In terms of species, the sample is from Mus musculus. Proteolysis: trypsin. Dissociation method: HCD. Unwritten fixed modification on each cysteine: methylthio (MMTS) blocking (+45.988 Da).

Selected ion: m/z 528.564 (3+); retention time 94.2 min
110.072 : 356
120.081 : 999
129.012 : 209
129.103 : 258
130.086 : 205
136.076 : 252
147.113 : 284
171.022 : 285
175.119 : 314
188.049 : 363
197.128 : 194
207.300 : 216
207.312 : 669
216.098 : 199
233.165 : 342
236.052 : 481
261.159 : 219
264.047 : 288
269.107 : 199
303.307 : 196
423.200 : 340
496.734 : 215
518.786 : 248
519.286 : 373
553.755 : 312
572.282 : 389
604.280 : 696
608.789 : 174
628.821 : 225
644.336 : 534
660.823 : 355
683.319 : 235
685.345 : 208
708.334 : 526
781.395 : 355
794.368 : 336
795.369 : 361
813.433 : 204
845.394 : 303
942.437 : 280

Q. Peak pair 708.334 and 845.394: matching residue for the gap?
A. Delta = 137.060; match: histidine (H) (residue mass 137.059).

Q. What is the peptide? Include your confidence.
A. {"NCLTNFHGM(ox)DLTR": "confident, 99%"}

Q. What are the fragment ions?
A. 175.119: y1; 708.334: y6; 845.394: y7; 423.200: y7²⁺; 496.734: y8²⁺; 553.755: y9²⁺; 604.280: y10²⁺; 660.823: y11²⁺; 264.047: b2; 644.336: y6-CH4SO; 781.395: y7-CH4SO; 572.282: y10-CH4SO²⁺; 628.821: y11-CH4SO²⁺; 236.052: a2; 110.072: imm. H; 120.081: imm. F

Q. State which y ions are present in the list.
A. y1, y6, y7, y8, y9, y10 and y11.

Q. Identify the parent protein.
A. Small ribosomal subunit protein eS1 (Rps3a, P97351), residues 95 to 107; it is shared, with other genes numbering 1.